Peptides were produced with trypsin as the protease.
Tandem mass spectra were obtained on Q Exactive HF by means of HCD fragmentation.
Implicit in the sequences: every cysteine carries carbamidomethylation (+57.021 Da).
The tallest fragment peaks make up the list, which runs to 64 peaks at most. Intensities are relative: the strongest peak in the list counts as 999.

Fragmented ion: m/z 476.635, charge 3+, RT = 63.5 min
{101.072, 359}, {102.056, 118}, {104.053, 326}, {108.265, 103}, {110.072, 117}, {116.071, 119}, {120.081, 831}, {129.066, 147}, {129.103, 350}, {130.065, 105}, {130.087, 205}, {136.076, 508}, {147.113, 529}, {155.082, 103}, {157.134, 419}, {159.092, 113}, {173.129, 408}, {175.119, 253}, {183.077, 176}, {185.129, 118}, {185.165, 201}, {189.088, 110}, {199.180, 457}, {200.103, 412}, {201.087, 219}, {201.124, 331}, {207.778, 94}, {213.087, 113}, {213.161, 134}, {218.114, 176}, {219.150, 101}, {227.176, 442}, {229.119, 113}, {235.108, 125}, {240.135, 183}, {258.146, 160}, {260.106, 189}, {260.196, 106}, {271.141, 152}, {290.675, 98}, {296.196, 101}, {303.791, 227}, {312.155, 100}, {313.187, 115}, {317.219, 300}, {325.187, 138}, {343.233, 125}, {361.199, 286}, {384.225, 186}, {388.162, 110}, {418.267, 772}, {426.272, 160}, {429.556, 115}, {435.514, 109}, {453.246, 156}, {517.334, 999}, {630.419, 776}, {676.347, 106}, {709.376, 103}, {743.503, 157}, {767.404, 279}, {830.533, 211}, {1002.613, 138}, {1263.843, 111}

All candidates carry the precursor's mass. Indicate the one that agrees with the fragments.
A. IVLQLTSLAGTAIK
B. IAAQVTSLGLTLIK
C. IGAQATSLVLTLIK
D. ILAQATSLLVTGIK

Option D: ILAQATSLLVTGIK. Matched b and y ions stand at 3 for A, 4 for B, 2 for C and 11 for D.

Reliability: 99%
What each peak is: 517.334 y5, 630.419 y6, 418.267 y4, 147.113 y1, 199.180 a2, 227.176 b2, 101.072 Q immonium, 129.103 y1-H2O, 201.124 y4-NH3²⁺, 317.219 y3, 830.533 y8, 130.087 y1-NH3, 384.225 internal-LAQA, 240.135 internal-VTG-H2O, 258.146 internal-VTG, 426.272 b4, 743.503 y7, 271.141 internal-AQA, 1002.613 y10, 313.187 internal-LAQ, 260.196 y2